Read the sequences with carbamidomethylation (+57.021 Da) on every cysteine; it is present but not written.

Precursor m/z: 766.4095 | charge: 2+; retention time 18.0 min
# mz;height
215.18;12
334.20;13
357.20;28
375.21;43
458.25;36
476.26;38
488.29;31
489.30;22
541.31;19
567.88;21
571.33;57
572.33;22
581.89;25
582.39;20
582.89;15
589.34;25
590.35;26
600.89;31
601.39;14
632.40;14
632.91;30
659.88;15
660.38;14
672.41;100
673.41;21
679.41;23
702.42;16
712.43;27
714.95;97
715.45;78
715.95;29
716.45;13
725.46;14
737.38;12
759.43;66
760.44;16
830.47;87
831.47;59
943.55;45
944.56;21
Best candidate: TICTLIASPAIESR, probability 98%
Elemental formula: C65H114N18O22S
Precursor error: -2.0 ppm
Intensity explained: 54%
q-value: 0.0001
Source protein: Uncharacterized oxidoreductase YKL107W (YKL107W, P34251)
Position in protein: 247-260
Species: Saccharomyces cerevisiae
Precursor neutral mass: 1530.804 Da
Residues the ladder does not order: T1-I2, P9-R14
Annotation:
- y6+, 672.41
- y7+, 759.43
- y8+, 830.47
- y9+, 943.55
- b2+, 215.18
- b3+, 375.21
- b4+, 476.26
- b5+, 589.34
- b6+, 702.42
- b3-H2O+, 357.20
- b4-H2O+, 458.25
- b5-H2O+, 571.33
- b5-H2O+ M+1, 572.33
- y6+ M+1, 673.41
- y7+ M+1, 760.44
- y8+ M+1, 831.47
- y9+ M+1, 944.56

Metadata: Organism of origin: Saccharomyces cerevisiae. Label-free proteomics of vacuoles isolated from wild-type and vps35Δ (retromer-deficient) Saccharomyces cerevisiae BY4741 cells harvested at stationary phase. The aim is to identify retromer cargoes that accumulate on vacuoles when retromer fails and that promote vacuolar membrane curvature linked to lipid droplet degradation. Sample conditions: strain: BY4741; material: isolated vacuoles; genotype: vps35 deletion; time: stationary phase. Proteins were proteolysed with trypsin. Fragment tolerance: 0.5 m/z.